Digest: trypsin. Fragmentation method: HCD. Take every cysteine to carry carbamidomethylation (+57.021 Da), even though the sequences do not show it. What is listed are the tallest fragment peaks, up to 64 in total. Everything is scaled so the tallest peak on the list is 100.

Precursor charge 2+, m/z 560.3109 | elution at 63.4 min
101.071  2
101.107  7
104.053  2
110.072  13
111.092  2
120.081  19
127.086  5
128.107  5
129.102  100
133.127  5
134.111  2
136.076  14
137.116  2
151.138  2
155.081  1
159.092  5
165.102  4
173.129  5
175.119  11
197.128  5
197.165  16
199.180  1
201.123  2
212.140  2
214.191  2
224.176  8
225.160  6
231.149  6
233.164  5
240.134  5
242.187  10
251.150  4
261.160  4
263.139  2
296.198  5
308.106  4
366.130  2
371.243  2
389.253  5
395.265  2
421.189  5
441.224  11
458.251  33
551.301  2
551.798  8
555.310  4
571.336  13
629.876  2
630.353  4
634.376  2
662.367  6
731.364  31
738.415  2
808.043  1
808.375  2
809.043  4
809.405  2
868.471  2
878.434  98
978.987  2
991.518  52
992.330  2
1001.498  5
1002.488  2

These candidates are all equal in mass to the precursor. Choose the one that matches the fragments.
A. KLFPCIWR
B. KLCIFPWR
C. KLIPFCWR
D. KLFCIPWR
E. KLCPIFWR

Candidate D: KLFCIPWR. Per candidate, the matched b and y ions number 6 for A, 6 for B, 4 for C, 9 for D and 4 for E.

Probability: 0.99
Labelled peaks: a1 at 101.107 | F immonium at 120.081 | W immonium at 159.092 | y1 at 175.119 | a2 at 214.191 | b2-18 at 224.176 | b2-17 at 225.160 | LF-28 internal at 233.164 | b2 at 242.187 | LF internal at 261.160 | FC internal at 308.106 | b3-18 at 371.243 | b3 at 389.253 | LFC internal at 421.189 | y3-17 at 441.224 | y3 at 458.251 | parent-18(2+) at 551.301 | parent-17(2+) at 551.798 | y4 at 571.336 | a5 at 634.376 | b5 at 662.367 | y5 at 731.364 | y6 at 878.434 | y7 at 991.518